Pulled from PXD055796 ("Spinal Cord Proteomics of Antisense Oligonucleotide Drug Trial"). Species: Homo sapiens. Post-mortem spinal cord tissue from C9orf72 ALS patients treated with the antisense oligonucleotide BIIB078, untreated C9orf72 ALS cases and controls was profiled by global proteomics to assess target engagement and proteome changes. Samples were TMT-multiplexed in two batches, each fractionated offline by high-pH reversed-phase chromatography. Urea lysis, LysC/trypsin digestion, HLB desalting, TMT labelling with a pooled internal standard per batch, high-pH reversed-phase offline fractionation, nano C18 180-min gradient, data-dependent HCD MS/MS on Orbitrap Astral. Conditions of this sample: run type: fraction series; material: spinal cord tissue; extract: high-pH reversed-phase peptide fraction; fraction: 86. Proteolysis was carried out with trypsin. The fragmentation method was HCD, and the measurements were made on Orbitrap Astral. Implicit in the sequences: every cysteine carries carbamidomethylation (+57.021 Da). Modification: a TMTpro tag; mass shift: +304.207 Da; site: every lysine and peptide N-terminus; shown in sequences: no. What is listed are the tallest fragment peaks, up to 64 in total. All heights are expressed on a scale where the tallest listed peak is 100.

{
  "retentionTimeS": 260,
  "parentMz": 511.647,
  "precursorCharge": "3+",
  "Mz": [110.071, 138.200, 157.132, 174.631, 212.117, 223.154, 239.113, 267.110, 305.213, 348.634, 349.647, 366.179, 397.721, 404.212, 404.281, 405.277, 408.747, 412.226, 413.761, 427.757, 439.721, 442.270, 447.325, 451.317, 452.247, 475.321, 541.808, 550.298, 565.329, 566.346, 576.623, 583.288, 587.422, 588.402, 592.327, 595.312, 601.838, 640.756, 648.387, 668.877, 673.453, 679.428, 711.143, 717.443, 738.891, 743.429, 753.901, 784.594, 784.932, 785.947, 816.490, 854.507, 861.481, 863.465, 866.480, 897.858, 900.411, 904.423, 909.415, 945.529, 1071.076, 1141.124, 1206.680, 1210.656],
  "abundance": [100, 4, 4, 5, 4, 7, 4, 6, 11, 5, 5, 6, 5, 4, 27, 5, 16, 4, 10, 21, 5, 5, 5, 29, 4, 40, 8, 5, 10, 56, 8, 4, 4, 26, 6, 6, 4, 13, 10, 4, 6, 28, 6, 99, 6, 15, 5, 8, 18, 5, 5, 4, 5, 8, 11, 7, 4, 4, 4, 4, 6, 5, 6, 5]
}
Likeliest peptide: VAIEHLDK
Confidence in the match: 0.99
Theoretical neutral mass: 1531.9219 Da
Bonds covered: 7 of 7
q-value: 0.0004
From protein: T-complex protein 1 subunit epsilon (CCT5, P48643)
Position in protein: 143-150
Species: Homo sapiens
Observed mass: 1531.919 Da
Stretches of unproven order: none
Peak labels: {"110.071": "imm H", "239.113": "internal EH-CO", "267.110": "internal EH", "305.213": "intact tag", "366.179": "internal HLD", "404.281": "b(1)", "408.747": "y(4)^2", "427.757": "b(5)^2", "447.325": "a(2)", "451.317": "y(1)", "475.321": "b(2)", "541.808": "b(7)^2", "565.329": "y(7)^2", "566.346": "y(2)", "588.402": "b(3)", "679.428": "y(3)", "717.443": "b(4)", "816.490": "y(4)", "854.507": "b(5)", "945.529": "y(5)"}